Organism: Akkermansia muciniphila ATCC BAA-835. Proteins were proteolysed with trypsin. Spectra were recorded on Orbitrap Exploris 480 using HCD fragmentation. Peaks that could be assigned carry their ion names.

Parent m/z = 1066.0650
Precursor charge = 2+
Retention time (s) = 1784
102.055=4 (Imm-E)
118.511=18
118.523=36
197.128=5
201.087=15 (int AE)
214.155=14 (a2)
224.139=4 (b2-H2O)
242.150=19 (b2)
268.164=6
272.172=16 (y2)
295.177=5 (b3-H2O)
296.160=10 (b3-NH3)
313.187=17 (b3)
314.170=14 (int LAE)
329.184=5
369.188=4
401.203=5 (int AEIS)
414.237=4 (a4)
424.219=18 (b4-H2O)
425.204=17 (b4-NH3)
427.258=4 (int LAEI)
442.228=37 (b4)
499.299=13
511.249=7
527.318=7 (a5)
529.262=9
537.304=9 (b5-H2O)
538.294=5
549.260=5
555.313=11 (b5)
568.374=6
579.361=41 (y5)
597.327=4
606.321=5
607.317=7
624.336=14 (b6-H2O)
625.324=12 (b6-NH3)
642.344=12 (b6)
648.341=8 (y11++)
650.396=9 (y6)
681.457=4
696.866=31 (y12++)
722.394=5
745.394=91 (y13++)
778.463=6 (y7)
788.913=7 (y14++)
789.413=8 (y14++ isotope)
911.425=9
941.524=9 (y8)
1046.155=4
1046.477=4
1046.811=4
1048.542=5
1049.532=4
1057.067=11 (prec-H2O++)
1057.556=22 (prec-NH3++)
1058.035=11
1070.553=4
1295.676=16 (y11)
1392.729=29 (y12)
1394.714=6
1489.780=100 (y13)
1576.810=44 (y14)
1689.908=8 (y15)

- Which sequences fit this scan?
  QLAEISPPPQEYQAPPLPR
Probability: 99%
Close rivals: none close

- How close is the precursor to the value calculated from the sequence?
  +2.1 ppm, based on a calculated m/z of 1066.0628.

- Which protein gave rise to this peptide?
  ADP-dependent (S)-NAD(P)H-hydrate dehydratase (nnrD, B2URH2), residues 93 to 111.